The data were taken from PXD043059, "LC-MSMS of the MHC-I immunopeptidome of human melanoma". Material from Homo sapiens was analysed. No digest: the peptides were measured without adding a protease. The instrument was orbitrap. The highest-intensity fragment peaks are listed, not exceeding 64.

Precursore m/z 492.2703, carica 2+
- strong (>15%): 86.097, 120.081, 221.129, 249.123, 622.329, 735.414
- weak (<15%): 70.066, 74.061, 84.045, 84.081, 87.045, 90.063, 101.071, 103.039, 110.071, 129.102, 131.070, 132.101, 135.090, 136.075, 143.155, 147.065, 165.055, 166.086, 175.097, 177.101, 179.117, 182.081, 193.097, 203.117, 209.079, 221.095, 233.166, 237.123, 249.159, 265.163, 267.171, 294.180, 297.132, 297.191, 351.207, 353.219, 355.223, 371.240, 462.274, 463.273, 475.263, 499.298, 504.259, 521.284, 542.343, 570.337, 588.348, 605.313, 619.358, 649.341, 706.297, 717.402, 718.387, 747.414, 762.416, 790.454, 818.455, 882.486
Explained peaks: 166.09 y1; 237.12 y2; 521.28 y4; 622.33 y5; 735.41 y6; 882.49 y7; 249.12 b2; 619.36 b5; 747.41 b6; 818.46 b7; 504.26 y4-NH3; 717.40 y6-H2O; 718.39 y6-NH3; 74.06 a1; 221.13 a2; 790.45 a7; 371.24 internal LTR; 499.30 internal LTRQ; 84.05 immonium Q-NH3; 86.10 immonium L/I; 101.07 immonium Q; 120.08 immonium F
Best candidate: TFLTRQAF (99%)
Modified residues: none; Theoretical neutral mass: 982.5236 Da; Error: +2.5 ppm; Explained intensity: 71%; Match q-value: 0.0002; From protein: RNA-splicing ligase RtcB homolog (RTCB, Q9Y3I0); Position in protein: 325-332; Organism: Homo sapiens; Order not shown by the fragments: none